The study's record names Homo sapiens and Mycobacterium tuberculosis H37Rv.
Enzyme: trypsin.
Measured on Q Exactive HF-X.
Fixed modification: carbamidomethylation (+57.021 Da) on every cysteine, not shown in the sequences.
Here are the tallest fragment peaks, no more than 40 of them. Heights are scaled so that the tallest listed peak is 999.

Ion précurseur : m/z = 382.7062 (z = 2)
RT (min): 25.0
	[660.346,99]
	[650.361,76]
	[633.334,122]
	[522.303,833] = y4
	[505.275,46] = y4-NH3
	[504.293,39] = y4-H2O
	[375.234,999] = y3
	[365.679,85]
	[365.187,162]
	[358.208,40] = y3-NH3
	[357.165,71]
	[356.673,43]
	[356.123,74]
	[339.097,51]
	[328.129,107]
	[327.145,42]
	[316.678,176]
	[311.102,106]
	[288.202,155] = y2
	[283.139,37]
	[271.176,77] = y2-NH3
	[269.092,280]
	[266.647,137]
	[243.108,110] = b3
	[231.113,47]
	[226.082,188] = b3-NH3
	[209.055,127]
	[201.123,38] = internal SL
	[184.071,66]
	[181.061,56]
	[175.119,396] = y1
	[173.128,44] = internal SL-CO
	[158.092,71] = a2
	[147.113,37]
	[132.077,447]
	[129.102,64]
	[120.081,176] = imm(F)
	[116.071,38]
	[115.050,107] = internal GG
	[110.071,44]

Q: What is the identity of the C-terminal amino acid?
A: R (arginine).

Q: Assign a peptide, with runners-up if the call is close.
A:
1. QGGFSLR (0.95)

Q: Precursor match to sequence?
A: A theoretical m/z of 382.7061 puts the error at +0.2 ppm.

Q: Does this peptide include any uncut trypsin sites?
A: No, none.

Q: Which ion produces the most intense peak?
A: The peak at m/z 375.234 comes from y3, that is, the last 3 residues (SLR), charge 1+.